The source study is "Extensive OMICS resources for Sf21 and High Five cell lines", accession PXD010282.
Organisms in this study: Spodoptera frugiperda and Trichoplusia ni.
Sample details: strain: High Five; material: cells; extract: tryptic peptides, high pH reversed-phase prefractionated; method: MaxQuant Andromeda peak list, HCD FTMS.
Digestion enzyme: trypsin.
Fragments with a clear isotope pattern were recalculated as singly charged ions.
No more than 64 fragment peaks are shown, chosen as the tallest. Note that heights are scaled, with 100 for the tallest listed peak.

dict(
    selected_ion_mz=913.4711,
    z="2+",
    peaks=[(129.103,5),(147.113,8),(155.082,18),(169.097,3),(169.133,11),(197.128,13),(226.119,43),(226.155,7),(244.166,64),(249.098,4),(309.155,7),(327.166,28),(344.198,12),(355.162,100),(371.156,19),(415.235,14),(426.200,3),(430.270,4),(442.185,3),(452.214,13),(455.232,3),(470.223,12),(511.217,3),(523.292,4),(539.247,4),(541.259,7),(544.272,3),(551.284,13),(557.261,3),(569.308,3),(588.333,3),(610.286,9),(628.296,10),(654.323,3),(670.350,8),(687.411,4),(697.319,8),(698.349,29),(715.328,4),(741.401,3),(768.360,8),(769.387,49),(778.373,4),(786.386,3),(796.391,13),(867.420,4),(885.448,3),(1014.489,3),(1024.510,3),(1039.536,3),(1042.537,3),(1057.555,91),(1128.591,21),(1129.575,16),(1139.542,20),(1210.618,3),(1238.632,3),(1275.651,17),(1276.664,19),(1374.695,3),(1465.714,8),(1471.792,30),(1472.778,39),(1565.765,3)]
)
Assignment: PGAEPVFAPASDVSASVPK, secure, 99%
Modifications: none | Precursor error: +1.0 ppm | Intensity explained: 78% | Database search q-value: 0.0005 | Source protein: Piwi-like protein Ago3 (LOC113491833, A0A7E5V964) | Observed mass: 1824.928 Da | Residues whose order the peaks leave open: P1-G2, P9-S11, S14-A15, S16-V17
What each peak is:
| m/z | ion |
|---|---|
| 355.16 | b4 |
| 1057.56 | y11 |
| 244.17 | y2 |
| 769.39 | b8 |
| 226.12 | b3 |
| 1471.79 | y15 |
| 698.35 | b7 |
| 327.17 | a4 |
| 1128.59 | y12 |
| 1139.54 | b12 |
| 1276.66 | y13 isotope |
| 371.16 | int(PASD) |
| 155.08 | b2 |
| 1275.65 | y13 |
| 415.24 | int(PVFA) |
| 452.21 | b5 |
| 551.28 | b6 |
| 197.13 | int(PV) |
| 470.22 | int(PASDV) |
| 344.20 | int(PVF) |
| 169.13 | int(PV-CO) |
| 147.11 | y1 |
| 1465.71 | b16-H2O |
| 226.16 | y2-H2O |
| 129.10 | y1-H2O |
| 430.27 | y4 |
| 687.41 | y7 |
| 588.33 | y6 |
| 1039.54 | y11-H2O |
| 169.10 | int(AP) |
| 1024.51 | b11 |
| 557.26 | int(PASDVS) |